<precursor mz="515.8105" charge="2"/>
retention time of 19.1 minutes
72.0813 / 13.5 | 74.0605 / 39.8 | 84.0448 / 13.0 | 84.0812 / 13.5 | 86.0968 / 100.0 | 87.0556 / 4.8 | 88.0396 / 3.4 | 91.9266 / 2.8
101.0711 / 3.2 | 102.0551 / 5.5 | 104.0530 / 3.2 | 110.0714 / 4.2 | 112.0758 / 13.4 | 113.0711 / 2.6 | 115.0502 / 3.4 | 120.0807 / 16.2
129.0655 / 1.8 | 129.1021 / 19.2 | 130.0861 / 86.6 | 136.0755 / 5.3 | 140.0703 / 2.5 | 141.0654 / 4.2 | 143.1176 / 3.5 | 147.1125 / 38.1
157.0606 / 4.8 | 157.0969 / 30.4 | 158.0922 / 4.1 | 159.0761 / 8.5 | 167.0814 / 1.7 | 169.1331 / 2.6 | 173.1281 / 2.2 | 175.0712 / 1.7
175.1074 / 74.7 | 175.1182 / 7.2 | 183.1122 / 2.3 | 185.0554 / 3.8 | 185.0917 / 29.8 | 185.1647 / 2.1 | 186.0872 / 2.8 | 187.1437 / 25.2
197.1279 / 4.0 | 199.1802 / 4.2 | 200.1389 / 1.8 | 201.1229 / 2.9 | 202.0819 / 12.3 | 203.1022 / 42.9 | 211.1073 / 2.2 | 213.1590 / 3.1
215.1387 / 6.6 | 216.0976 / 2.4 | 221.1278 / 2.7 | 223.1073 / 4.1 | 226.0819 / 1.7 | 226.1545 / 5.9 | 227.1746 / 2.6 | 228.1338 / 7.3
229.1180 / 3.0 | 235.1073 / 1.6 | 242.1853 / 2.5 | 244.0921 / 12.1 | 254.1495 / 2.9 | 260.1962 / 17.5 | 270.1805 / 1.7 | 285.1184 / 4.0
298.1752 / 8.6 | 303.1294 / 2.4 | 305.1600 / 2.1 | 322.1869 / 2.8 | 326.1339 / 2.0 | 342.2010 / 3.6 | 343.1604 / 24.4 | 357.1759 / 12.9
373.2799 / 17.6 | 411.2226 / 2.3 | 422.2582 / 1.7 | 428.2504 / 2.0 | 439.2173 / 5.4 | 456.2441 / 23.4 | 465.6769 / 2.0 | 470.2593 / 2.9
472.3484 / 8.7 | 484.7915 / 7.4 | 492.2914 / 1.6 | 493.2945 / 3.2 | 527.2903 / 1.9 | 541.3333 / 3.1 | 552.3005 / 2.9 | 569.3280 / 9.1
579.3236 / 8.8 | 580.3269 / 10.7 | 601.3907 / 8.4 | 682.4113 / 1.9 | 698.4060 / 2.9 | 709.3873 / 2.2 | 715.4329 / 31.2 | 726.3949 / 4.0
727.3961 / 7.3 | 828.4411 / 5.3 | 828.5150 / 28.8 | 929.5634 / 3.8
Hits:
1. TTLNEVLIK, 99%
Molecular formula: C46H83N11O15 | Monoisotopic mass: 1029.6070 Da | Precursor mass error: -0.5 ppm | Intensity explained: 74% | Bonds covered: 8 of 8 | Species: Acetivibrio thermocellus | Precursor neutral mass: 1029.606 Da | Stretches of unproven order: none
Annotated peaks: imm(V) = 72.08 | a1 = 74.06 | imm(E-H2O) = 84.04 | imm(K-NH3) = 84.08 | imm(L/I) = 86.10 | imm(N) = 87.06 | imm(E) = 102.06 | y1-H2O = 129.10 | y1-NH3 = 130.09 | y1 = 147.11 | a2 = 175.11 | b2-H2O = 185.09 | internal VL-CO = 185.16 | internal TL-CO = 187.14 | internal TL-H2O = 197.13 | internal LI-CO = 199.18 | internal LN-CO = 200.14 | internal EV-CO = 201.12 | b2 = 203.10 | internal EV-H2O = 211.11 | internal VL = 213.16 | internal TL = 215.14 | internal NE-CO = 216.10 | internal NE-H2O = 226.08 | internal LI = 227.17 | internal LN = 228.13 | internal EV = 229.12 | y2-H2O = 242.19 | internal NE = 244.09 | y2 = 260.20 | b3-H2O = 298.18 | internal EVL = 342.20 | internal NEV = 343.16 | internal LNE = 357.18 | y3 = 373.28 | internal LNEV = 456.24 | y4 = 472.35 | y5 = 601.39 | y6-NH3 = 698.41 | y6 = 715.43 | y7 = 828.52 | y8 = 929.56

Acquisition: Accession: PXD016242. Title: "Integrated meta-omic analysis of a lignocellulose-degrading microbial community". Conditions of this sample: organism: SEM1b microbial consortium (Ruminiclostridium thermocellum, Coprothermobacter proteolyticus, Methanothermobacter thermautotrophicus and others); material: cells from culture; medium: spruce cellulose medium; time: 18 h. enzyme=trypsin. Run on Q Exactive, fragmented with HCD.